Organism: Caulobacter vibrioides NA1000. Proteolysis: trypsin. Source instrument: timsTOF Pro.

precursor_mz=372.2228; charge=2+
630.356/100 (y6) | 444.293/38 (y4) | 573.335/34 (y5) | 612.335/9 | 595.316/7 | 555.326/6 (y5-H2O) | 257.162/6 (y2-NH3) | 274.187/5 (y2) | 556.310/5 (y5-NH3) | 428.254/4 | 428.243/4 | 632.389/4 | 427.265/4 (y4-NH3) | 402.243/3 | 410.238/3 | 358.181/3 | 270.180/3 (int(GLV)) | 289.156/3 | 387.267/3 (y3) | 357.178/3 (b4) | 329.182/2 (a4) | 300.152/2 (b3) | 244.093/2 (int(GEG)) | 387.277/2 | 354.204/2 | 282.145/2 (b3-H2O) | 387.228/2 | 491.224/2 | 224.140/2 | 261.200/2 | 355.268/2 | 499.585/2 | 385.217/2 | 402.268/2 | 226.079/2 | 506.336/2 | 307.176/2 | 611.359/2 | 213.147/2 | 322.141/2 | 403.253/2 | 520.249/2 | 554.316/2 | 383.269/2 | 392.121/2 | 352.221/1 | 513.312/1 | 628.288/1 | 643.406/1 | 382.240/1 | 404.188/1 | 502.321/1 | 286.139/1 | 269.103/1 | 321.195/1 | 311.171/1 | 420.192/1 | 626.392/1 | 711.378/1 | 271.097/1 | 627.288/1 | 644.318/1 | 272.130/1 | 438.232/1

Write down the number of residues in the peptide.
The peptide has 7 residues.

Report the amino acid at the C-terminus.
Arginine (R).

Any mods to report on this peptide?
The answer is no.

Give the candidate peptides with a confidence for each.
* LGEGLVR, probability 99%

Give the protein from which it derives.
Ferrichrome-iron receptor (CCNA_01856, A0A0H3C999), residues 393 to 399.

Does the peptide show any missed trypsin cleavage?
No, none.

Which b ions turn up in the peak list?
b3 and b4.